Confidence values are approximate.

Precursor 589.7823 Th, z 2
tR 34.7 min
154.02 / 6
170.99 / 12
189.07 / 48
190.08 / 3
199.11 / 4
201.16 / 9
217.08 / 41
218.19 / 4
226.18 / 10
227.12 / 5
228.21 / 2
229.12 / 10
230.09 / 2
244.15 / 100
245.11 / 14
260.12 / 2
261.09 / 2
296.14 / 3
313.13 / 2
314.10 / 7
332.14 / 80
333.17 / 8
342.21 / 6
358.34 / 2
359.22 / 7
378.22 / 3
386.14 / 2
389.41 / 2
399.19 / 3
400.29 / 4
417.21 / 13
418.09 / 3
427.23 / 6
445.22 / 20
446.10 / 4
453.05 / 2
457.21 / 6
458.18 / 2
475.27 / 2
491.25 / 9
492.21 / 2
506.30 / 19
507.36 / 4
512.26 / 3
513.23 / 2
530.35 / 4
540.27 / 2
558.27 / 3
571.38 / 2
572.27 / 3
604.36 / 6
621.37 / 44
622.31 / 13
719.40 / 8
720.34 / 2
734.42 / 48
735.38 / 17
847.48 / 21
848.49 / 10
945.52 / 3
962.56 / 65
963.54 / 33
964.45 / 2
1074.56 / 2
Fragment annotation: 189.07 -> a2 | 199.11 -> b2-H2O | 217.08 -> b2 | 226.18 -> y2-H2O | 244.15 -> y2 | 314.10 -> b3-H2O | 332.14 -> b3 | 342.21 -> y3-NH3 | 359.22 -> y3 | 417.21 -> a4 | 427.23 -> b4-H2O | 445.22 -> b4 | 446.10 -> b4 M+1 | 506.30 -> y4 | 507.36 -> y4 M+1 | 530.35 -> a5 | 540.27 -> b5-H2O | 558.27 -> b5 | 604.36 -> y5-NH3 | 621.37 -> y5 | 622.31 -> y5 M+1 | 734.42 -> y6 | 735.38 -> y6 M+1 | 847.48 -> y7 | 848.49 -> y7 M+1 | 945.52 -> y8-NH3 | 962.56 -> y8 | 963.54 -> y8 M+1 | 1074.56 -> y9-NH3
Call: SEDLIDFDPK, probability 99%
Molecular formula: C52H79N11O20
Calculated monoisotopic mass: 1177.5503 Da
Intensity explained: 81%
Precursor neutral mass: 1177.550 Da
Residues whose order the peaks leave open: S1-E2, P9-K10

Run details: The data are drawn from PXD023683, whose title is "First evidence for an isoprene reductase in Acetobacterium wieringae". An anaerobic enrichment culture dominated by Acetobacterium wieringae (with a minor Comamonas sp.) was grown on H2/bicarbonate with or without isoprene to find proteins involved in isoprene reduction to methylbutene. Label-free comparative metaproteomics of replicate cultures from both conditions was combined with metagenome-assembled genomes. Experimental condition: organism: enrichment culture (Acetobacterium wieringae and Comamonas sp.); material: cells; medium: H2/bicarbonate minimal medium; treatment: isoprene; time: 10 days. Digested with trypsin. Instrument: Orbitrap Fusion Lumos, HCD. MS2 resolution: low (0.5 m/z tolerance).